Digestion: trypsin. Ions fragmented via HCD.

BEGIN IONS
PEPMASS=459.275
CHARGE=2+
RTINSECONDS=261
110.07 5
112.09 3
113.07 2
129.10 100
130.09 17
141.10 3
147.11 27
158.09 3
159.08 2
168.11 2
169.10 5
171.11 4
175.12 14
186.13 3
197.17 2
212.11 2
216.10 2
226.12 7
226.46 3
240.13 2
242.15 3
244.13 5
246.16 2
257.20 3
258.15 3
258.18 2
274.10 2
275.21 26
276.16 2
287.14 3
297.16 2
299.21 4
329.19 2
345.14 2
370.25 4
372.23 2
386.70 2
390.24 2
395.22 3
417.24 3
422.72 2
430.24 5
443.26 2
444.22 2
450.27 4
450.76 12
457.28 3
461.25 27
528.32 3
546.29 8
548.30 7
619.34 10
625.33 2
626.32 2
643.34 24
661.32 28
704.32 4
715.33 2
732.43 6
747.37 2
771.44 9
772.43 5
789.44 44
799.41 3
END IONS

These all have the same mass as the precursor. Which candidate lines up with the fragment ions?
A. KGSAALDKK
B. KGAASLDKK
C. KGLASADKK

Answer: C (KGLASADKK).

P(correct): 0.99
What each peak is: y1+ (147.11), y2+ (275.21), y3+ (390.24), y5+ (548.30), y6+ (619.34), y7+ (732.43), b2+ (186.13), b3+ (299.21), b4+ (370.25), b5+ (457.28), b6+ (528.32), b7+ (643.34), b8+ (771.44), y1-H2O+ (129.10), y1-NH3+ (130.09), y2-H2O+ (257.20), y2-NH3+ (258.18), y3-H2O+ (372.23), y4-H2O+ (443.26), y8-NH3+ (772.43), b2-H2O+ (168.11), b2-NH3+ (169.10), b7-H2O+ (625.33), b7-NH3+ (626.32), prec-H2O++ (450.27), prec-NH3++ (450.76), internal AS (159.08), internal GL (171.11), internal GLA (242.15), internal DK (244.13), internal SAD (274.10), internal ASAD (345.14)